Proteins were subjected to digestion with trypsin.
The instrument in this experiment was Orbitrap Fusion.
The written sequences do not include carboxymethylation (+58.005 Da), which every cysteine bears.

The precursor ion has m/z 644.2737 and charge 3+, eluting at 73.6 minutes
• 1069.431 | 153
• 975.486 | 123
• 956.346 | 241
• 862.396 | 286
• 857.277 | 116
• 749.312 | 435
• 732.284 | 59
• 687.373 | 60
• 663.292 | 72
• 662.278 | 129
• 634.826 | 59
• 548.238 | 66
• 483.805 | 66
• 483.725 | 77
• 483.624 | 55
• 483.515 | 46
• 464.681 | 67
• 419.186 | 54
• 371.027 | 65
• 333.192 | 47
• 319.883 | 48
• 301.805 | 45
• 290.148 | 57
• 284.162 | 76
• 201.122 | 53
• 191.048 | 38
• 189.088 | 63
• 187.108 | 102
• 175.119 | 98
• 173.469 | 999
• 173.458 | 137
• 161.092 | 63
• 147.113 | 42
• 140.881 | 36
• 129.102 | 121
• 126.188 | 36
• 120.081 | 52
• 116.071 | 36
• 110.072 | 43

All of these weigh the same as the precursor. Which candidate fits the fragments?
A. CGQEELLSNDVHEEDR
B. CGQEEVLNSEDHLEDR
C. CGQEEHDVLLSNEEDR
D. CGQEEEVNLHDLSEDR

C fits best. Matched ions (b and y): 4 for A, 3 for B, 10 for C and 3 for D.

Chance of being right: 99%
Peak assignments:
| m/z | ion |
|---|---|
| 110.07 | immonium H |
| 175.12 | y1 |
| 191.05 | a2 |
| 201.12 | internal LS |
| 290.15 | y2 |
| 548.24 | y4 |
| 662.28 | y5 |
| 732.28 | y6-17 |
| 749.31 | y6 |
| 857.28 | b7 |
| 862.40 | y7 |
| 956.35 | b8 |
| 975.49 | y8 |
| 1069.43 | b9 |